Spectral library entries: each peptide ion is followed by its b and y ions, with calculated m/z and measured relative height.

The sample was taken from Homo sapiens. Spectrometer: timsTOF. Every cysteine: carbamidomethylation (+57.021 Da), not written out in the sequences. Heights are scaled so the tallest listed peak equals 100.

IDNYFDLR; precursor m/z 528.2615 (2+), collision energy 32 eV
229.118	100	b2
288.203	58	y2
343.161	64	b3
403.230	45	y3
550.298	79	y4
713.362	51	y5
827.405	51	y6
942.432	78	y7

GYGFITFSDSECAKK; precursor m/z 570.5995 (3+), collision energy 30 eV
278.114	29	b3
419.192	32	y7 2+
462.708	48	y8 2+
506.276	14	y4
536.242	51	y9 2+
586.766	100	y10 2+
635.318	11	y5
643.308	40	y11 2+
716.842	38	y12 2+
722.350	33	y6
745.353	46	y13 2+
837.377	25	y7
924.409	53	y8
1071.478	30	y9
1172.525	23	y10

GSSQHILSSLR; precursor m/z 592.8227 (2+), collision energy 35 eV
462.267	50	y4
497.210	76	b5
575.351	44	y5
610.294	24	b6
688.435	27	y6
723.378	88	b7
825.494	100	y7
1040.585	98	y9

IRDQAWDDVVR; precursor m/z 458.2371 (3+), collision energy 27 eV
274.187	29	y2
373.256	20	y3
385.219	63	b3
488.283	30	y4
513.278	34	b4
550.262	41	b9 2+
584.315	57	b5
603.310	100	y5
630.310	40	y10 2+
770.394	29	b6
789.389	19	y6
860.426	7	y7
885.421	15	b7
1000.448	13	b8

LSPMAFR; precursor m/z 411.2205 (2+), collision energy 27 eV
298.176	30	b3
322.187	25	y2
393.224	100	y3
524.265	28	y4
647.322	21	b6
708.350	31	y6

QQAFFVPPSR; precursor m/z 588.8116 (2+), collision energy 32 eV
328.162	67	b3
359.204	66	y3
456.257	100	y4
555.325	68	y5
702.393	78	y6
849.462	51	y7
920.499	64	y8

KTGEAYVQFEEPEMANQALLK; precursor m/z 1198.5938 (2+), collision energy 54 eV
373.281	51	y3
650.314	47	b6
749.383	63	b7
757.457	100	y7
877.441	16	b8
888.497	49	y8
1153.552	38	b10
1243.635	42	y11